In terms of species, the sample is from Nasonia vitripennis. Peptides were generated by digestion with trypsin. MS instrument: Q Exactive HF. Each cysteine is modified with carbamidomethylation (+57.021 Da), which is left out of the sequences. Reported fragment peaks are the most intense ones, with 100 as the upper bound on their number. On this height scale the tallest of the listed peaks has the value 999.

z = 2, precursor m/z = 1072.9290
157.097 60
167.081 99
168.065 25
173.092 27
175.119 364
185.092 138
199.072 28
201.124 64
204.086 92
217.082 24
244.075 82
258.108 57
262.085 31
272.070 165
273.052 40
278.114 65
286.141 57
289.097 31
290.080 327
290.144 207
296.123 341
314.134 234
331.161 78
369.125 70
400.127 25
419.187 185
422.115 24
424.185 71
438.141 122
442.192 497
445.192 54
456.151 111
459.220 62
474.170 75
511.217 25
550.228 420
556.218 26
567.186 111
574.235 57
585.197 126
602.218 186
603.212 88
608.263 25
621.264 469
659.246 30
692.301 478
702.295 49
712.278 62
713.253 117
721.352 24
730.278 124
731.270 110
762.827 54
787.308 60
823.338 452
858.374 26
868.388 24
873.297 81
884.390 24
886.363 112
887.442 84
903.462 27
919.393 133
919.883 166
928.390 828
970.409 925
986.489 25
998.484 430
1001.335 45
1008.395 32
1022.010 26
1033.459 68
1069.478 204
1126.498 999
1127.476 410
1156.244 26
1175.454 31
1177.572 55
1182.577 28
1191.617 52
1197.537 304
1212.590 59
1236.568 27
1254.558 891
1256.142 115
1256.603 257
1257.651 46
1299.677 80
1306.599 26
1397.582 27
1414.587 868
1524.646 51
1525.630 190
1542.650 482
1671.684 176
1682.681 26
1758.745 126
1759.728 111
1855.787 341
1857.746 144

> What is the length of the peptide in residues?
Number of residues: 19.

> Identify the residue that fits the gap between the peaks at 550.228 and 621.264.
Delta = 71.036; match: alanine (A) (residue mass 71.037).

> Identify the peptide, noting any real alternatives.
ECPSEQCGAGVFMAAMEDR
Confidence: very strong, 99%
Other possibilities: none

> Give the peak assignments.
157.097 → int GV
167.081 → int PS-H2O
175.119 → y(1)
185.092 → int PS
199.072 → int SE-H2O
217.082 → int SE
258.108 → int EQ
262.085 → a(2)
272.070 → b(2)-H2O
289.097 → int QC
290.080 → b(2)
290.144 → y(2)
296.123 → int PSE-H2O
314.134 → int PSE
369.125 → b(3)-H2O
419.187 → y(3)
442.192 → int PSEQ
456.151 → b(4)-H2O
550.228 → y(4)
585.197 → b(5)-H2O
603.212 → b(5)
621.264 → y(5)
659.246 → int PSEQCG
692.301 → y(6)
713.253 → b(6)-H2O
731.270 → b(6)
762.827 → y(14)-H2O++
823.338 → y(7)
919.393 → y(17)-H2O++
919.883 → y(17)-NH3++
928.390 → y(17)++
970.409 → y(8)
1001.335 → b(9)-H2O
1069.478 → y(9)
1126.498 → y(10)
1197.537 → y(11)
1254.558 → y(12)
1414.587 → y(13)
1524.646 → y(14)-H2O
1525.630 → y(14)-NH3
1542.650 → y(14)
1671.684 → y(15)
1855.787 → y(17)

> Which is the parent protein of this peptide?
Ubiquitin-ribosomal protein eS31 fusion protein (100115365, A0A7M7QT56), residues 120 to 138.

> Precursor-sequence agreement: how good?
The expected m/z is 1072.9288, making the error +0.1 ppm.

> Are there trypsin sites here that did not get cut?
None were missed.